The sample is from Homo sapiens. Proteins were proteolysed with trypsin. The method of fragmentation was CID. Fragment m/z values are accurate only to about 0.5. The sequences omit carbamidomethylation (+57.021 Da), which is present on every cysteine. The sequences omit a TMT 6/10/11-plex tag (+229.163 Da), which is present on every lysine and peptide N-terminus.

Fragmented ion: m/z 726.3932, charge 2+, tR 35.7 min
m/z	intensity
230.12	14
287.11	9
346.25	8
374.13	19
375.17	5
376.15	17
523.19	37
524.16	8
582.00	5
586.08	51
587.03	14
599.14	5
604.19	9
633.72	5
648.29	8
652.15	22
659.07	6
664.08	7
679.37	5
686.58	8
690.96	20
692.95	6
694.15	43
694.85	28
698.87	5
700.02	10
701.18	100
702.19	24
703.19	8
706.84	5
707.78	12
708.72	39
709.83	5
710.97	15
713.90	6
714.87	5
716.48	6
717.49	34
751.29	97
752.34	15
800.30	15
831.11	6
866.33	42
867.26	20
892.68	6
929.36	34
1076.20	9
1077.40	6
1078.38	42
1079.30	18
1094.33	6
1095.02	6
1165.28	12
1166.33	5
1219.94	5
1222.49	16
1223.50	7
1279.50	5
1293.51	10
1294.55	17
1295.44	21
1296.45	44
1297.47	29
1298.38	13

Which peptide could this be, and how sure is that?
#1 GSPDDVEFK | 99%

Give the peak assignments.
y1 376.15, y2 523.19, y3 652.15, y4 751.29, y5 866.33, y7 1078.38, b1 287.11, b2 374.13, b4 586.08, b5 701.18, b6 800.30, b7 929.36, p-H2O++ 717.49, b2 isotope 375.17, y2 isotope 524.16, b4 isotope 587.03, b5 isotope 702.19, y4 isotope 752.34, y5 isotope 867.26, y7 isotope 1079.30